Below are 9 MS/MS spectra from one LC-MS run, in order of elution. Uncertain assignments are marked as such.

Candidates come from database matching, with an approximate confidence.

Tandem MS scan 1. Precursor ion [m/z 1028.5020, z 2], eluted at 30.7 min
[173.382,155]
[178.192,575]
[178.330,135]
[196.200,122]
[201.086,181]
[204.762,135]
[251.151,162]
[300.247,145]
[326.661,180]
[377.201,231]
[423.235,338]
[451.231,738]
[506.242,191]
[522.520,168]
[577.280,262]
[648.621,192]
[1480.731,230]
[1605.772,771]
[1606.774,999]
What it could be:
#1 AEIHPFQGEKENVAETEK, 0.90
Annotated peaks:
201.09,b2
251.15,int IH
377.20,y3
423.24,a4
451.23,b4
506.24,y4
577.28,y5
1605.77,y14
1606.77,y14 13C

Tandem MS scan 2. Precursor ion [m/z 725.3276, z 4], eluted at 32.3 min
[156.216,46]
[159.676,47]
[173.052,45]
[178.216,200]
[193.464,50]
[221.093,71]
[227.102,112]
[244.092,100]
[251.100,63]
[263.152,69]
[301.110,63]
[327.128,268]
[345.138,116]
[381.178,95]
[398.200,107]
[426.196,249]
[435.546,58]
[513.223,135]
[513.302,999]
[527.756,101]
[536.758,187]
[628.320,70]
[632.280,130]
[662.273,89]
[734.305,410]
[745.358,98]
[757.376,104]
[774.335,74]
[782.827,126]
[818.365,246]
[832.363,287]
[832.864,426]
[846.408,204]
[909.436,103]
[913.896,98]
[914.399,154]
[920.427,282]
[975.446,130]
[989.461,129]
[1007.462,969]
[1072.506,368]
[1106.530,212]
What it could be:
#1 YGEGGHYHAHVDSGPVYPETIC[Carbamidomethyl]SHTK, 0.90
Annotated peaks:
221.09,b2
527.76,y9-H2O^2
536.76,y9^2
632.28,y5
662.27,b12^2
734.31,b14^2
745.36,y6
782.83,b15^2
832.36,b16^2
832.86,b16^2 13C
846.41,y7
913.90,b17^2
914.40,b17^2 13C
975.45,y8
1072.51,y9
Probable second peptide in the scan: GDATVSYEDPPTAK [z=2] - b3 244.09, b4 345.14, y5 513.30, y8 920.43, y9 1007.46, y10 1106.53

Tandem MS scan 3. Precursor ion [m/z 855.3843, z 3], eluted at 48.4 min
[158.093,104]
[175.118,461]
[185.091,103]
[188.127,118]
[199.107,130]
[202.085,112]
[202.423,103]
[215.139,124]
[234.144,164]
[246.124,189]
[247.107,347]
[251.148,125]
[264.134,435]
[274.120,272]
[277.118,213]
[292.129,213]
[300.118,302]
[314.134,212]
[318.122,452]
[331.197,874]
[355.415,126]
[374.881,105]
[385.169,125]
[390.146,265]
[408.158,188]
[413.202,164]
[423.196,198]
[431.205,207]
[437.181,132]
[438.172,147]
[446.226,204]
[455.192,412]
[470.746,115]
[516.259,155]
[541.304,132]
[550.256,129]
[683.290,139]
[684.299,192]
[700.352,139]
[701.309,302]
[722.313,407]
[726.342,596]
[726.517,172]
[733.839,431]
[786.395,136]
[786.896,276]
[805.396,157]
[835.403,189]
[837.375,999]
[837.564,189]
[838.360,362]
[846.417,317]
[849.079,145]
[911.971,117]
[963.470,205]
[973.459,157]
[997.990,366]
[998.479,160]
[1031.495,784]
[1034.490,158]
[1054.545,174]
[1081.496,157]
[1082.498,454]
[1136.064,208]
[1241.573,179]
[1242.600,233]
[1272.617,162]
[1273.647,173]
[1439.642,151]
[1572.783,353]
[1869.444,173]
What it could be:
#1 EAEAPAGGDPAGLLPPEWEEDEER, 0.60
#2 MSC[Carbamidomethyl]VARSGGAGGGAC[Carbamidomethyl]GFRSGAGSFGSR, 0.15
Another sequence also explains some of the peaks.
Annotated peaks (first sequence):
158.09,y1-NH3
175.12,y1
683.29,b8
835.40,y14^2
1082.50,y20^2
1572.78,b17

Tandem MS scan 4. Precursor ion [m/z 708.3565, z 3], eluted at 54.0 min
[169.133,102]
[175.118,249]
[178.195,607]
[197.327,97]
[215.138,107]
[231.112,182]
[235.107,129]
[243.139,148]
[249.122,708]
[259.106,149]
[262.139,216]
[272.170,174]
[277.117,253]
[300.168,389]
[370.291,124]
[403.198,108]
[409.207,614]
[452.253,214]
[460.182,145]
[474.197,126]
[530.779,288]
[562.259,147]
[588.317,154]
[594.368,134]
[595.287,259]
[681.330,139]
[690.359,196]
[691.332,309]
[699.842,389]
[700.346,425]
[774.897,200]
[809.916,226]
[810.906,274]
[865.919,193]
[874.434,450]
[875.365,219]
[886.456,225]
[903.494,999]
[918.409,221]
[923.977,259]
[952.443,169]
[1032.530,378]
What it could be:
#1 EFVEAC[Carbamidomethyl]LNKEPSFRPTAK, 0.90
Annotated peaks:
249.12,a2
259.11,b2-H2O
277.12,b2
452.25,y8^2
460.18,int VEAC[Carbamidomethyl]
474.20,int EAC[Carbamidomethyl]L
809.92,y14^2
865.92,y15-NH3^2
874.43,y15^2
886.46,y8-NH3
903.49,y8
923.98,y16^2
1032.53,y9

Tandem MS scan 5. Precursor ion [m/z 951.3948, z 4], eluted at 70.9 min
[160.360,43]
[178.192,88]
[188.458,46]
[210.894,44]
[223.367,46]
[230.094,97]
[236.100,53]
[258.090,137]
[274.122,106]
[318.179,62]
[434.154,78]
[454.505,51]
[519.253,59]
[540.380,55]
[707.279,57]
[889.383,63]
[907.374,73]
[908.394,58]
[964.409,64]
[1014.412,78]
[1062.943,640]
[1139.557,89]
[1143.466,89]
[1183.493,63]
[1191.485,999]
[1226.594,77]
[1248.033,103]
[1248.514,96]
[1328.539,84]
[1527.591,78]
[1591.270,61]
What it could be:
#1 LC[Carbamidomethyl]C[Carbamidomethyl]PAGTFGPSC[Carbamidomethyl]LPC[Carbamidomethyl]PGGTERPC[Carbamidomethyl]GGYGQC[Carbamidomethyl]EGEGTR, 0.90
Annotated peaks:
230.09,int C[Carbamidomethyl]P-CO
258.09,int C[Carbamidomethyl]P
274.12,b2
434.15,b3
519.25,y5
889.38,b8-H2O
907.37,b8
964.41,b9
1014.41,y19^2
1062.94,y20^2
1191.49,y22^2
1248.03,y23^2
1527.59,y14

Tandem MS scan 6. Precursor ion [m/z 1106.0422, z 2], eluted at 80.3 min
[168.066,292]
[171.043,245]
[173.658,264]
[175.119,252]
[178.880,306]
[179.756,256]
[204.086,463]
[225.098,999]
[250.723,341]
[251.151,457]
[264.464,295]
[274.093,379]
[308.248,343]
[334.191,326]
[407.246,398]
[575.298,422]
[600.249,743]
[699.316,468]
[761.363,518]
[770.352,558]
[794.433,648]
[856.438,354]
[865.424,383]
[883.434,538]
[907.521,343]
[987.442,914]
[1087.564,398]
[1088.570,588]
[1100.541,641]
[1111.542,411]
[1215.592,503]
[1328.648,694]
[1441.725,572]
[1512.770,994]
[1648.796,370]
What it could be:
#1 SHNNFVAILDLPEGEHQYK, 0.99
Annotated peaks:
225.10,b2
575.30,y4
600.25,b5
699.32,b6
761.36,y6
770.35,b7
865.42,b8-H2O
883.43,b8
987.44,y8
1100.54,y9
1111.54,b10
1328.65,y11
1441.73,y12
1512.77,y13

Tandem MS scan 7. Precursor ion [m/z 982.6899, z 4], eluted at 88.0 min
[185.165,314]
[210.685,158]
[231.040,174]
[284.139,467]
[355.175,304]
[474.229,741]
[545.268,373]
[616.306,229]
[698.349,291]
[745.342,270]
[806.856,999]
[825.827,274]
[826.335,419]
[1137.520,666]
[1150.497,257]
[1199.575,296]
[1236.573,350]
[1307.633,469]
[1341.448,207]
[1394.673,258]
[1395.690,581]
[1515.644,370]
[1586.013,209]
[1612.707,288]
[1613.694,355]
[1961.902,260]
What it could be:
#1 VIPLAQDHEDENEEGGEVPWAPPEGSEAAEEAAPSDR, 0.60
Annotated peaks:
185.17,a2
284.14,int PW
355.18,int PWA
474.23,y4
545.27,y5
616.31,y6
745.34,y7
806.86,y16^2
1515.64,y15
1612.71,y16

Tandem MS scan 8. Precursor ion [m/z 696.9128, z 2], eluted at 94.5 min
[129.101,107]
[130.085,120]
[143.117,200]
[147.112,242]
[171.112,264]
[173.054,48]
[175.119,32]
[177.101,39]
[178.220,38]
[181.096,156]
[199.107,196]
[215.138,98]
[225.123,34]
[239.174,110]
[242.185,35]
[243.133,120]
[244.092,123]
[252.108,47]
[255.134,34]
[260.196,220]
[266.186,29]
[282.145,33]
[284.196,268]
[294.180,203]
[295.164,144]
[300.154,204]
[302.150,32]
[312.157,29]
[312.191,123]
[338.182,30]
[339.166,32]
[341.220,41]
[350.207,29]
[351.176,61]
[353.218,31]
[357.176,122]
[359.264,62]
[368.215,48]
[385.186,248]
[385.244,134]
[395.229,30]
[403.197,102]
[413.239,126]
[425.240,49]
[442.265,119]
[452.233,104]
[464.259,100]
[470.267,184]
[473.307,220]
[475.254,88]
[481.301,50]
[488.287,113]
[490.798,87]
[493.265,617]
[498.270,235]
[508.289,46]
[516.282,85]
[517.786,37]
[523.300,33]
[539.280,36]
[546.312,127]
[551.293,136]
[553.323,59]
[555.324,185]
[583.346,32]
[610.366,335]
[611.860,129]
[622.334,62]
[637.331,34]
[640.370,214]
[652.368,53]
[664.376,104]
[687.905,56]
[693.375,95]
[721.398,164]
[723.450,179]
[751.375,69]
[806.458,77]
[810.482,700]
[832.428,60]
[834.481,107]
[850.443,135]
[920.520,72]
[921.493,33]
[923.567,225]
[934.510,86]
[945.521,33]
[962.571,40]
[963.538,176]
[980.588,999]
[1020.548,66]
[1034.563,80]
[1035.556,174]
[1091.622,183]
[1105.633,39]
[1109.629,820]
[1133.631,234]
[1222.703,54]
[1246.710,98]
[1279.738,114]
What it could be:
#1 LGIEGLSLHNVLK, 0.99
Annotated peaks:
129.10,y1-H2O
130.09,y1-NH3
143.12,a2
147.11,y1
171.11,b2
215.14,int IE-CO
225.12,int IE-H2O
242.19,y2-H2O
243.13,int IE
252.11,int HN
260.20,y2
266.19,b3-H2O
282.15,int GIE-H2O
284.20,b3
300.15,int GIE
338.18,int SLH
351.18,int HNV
359.26,y3
385.24,a4
395.23,b4-H2O
413.24,b4
442.27,a5
464.26,int LHNV
470.27,b5
473.31,y4
490.80,y9^2
517.79,b10^2
546.31,y10-H2O^2
555.32,y10^2
583.35,b6
610.37,y5
611.86,y11^2
640.37,y12^2
652.37,b7-H2O
687.91,precursor-H2O^2
723.45,y6
810.48,y7
920.52,b9
923.57,y8
962.57,y9-H2O
980.59,y9
1034.56,b10
1091.62,y10-H2O
1105.63,a11
1109.63,y10
1133.63,b11
1222.70,y11
1246.71,b12
1279.74,y12
Probable second peptide in the scan: DGALTQLNVAFSR [z=2] - b2 173.05, y1 175.12, b3 244.09, b4 357.18, y8 934.51, y9 1035.56

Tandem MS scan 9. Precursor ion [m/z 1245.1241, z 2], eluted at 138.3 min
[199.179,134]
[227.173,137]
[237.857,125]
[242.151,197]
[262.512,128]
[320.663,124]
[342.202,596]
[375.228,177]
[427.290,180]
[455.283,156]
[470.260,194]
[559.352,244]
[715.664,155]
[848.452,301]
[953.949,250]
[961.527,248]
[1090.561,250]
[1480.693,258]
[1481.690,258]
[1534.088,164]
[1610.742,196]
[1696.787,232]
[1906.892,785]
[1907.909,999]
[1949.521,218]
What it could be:
#1 LDIIQPLSETC[Carbamidomethyl]EEISSDALTVR, 0.90
Annotated peaks:
199.18,int II-CO
227.17,int II
242.15,int IQ
342.20,b3
375.23,y3
427.29,a4
455.28,b4
470.26,int DIIQ
559.35,y5
848.45,y8
953.95,y17^2
961.53,y9
1090.56,y10
1480.69,y13
1481.69,y13 13C
1696.79,y15
1906.89,y17
1907.91,y17 13C

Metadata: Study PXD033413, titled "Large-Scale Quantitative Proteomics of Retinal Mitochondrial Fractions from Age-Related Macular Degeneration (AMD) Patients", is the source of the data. This one is from Homo sapiens. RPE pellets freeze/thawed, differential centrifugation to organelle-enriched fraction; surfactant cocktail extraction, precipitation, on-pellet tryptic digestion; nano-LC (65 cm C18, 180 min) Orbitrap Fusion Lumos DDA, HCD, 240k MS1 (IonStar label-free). Recorded for this sample: material: retinal pigment epithelium, organelle-enriched fraction; clinical group: no AMD (Minnesota Grading System stage 1). Proteins were subjected to digestion with trypsin. Recorded on Orbitrap Fusion Lumos.